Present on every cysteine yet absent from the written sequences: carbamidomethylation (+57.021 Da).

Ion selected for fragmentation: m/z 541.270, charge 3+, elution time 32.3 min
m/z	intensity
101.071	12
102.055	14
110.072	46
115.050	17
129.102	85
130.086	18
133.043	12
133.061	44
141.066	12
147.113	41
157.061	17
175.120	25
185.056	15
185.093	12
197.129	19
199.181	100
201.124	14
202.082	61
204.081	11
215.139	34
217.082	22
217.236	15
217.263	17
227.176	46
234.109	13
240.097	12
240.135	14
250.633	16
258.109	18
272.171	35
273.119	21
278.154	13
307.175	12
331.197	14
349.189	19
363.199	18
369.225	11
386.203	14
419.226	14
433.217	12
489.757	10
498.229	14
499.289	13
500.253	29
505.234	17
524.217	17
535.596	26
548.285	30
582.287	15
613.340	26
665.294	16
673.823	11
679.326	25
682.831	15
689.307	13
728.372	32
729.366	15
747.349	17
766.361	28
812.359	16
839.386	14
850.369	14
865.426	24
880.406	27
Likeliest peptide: KEEQELHDIHSTR
Confidence: 99%
Alternatives: nothing close
Modified residues: none | Monoisotopic mass: 1620.7856 Da | Share of listed intensity explained: 29% | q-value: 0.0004 | From protein: Neuronal membrane glycoprotein M6-a (GPM6A, P51674) | Residues: 257-269 | Species: Homo sapiens
Identified fragments:
175.120	y1
363.199	y3
500.253	y4
250.633	y4(2+)
613.340	y5
307.175	y5(2+)
728.372	y6
865.426	y7
433.217	y7(2+)
489.757	y8(2+)
682.831	y11(2+)
747.349	y12(2+)
505.234	b8(2+)
673.823	b11(2+)
240.135	b2-H2O
185.093	b3-H2O(2+)
498.229	b4-NH3
665.294	b11-NH3(2+)
535.596	precursor-NH3(3+)
101.071	immonium Q
102.055	immonium E
110.072	immonium H

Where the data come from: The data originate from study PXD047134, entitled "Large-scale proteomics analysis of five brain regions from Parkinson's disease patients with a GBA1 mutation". Biological source: Homo sapiens. Conditions of this sample: material: brain tissue; clinical group: idiopathic Parkinson's disease. Protease used: trypsin. The mass spectrometer used was Q Exactive HF, with HCD as the fragmentation method.